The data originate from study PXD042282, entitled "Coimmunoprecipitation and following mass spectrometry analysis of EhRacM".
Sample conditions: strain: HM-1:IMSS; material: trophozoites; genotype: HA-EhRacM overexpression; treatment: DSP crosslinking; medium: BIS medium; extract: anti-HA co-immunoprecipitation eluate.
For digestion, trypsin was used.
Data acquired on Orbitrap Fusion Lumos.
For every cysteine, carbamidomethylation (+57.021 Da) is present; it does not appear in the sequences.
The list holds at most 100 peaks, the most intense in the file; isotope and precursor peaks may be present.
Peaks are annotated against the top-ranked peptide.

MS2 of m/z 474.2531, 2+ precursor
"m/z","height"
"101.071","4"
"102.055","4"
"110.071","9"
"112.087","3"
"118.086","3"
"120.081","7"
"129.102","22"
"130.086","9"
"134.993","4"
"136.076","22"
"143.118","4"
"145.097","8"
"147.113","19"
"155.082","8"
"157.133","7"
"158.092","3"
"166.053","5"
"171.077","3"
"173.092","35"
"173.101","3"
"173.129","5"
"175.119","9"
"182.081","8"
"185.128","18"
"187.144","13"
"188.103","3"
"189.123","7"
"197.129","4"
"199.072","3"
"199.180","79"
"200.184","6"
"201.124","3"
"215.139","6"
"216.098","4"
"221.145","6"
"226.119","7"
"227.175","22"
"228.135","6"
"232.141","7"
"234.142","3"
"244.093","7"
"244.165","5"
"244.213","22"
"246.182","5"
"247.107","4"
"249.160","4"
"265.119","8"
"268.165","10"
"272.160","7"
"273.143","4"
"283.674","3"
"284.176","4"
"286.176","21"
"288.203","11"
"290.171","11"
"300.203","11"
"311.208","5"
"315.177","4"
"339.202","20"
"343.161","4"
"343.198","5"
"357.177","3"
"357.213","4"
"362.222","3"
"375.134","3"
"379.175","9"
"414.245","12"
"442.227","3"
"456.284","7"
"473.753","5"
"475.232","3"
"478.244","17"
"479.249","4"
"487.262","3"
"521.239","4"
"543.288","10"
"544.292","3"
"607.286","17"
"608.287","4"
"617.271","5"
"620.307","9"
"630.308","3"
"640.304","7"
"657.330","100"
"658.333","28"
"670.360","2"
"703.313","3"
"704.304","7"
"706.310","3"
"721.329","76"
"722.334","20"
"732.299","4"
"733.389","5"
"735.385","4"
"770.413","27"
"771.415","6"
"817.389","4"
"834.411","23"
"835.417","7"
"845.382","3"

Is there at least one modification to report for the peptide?
Yes, the peptide is modified: oxidation on M6.

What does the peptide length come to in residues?
The peptide is 8 residues long.

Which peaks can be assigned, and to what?
175.119 = y1 +R; 232.141 = y2 +G; 379.175 = y3 +M[+15.9949]; 478.244 = y4 +V; 607.286 = y5 +E; 721.329 = y6 +N; 834.411 = y7 +L; 227.175 = b2 +IL; 158.092 = y1-NH3; 315.177 = y3-CH4SO; 414.245 = y4-CH4SO; 543.288 = y5-CH4SO; 657.330 = y6-CH4SO; 703.313 = y6-H2O; 704.304 = y6-NH3; 770.413 = y7-CH4SO; 817.389 = y7-NH3; 199.180 = a2; 343.161 = internal NEV; 357.177 = internal LNE; 102.055 = E immonium; 112.087 = R-NH3 immonium; 200.184 = a2 iso1; 479.249 = y4 iso1; 544.292 = y5-CH4SO iso1; 608.287 = y5 iso1; 658.333 = y6-CH4SO iso1; 722.334 = y6 iso1; 771.415 = y7-CH4SO iso1; 835.417 = y7 iso1

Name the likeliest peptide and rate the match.
ILNEVM[+15.9949]GR
Certainty: confident

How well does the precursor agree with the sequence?
Expected m/z 474.2526; deviation +1.1 ppm.

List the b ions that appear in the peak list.
b2.

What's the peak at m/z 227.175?
Ion b2 is the peak at m/z 227.175: the first 2 residues (IL), charge 1+.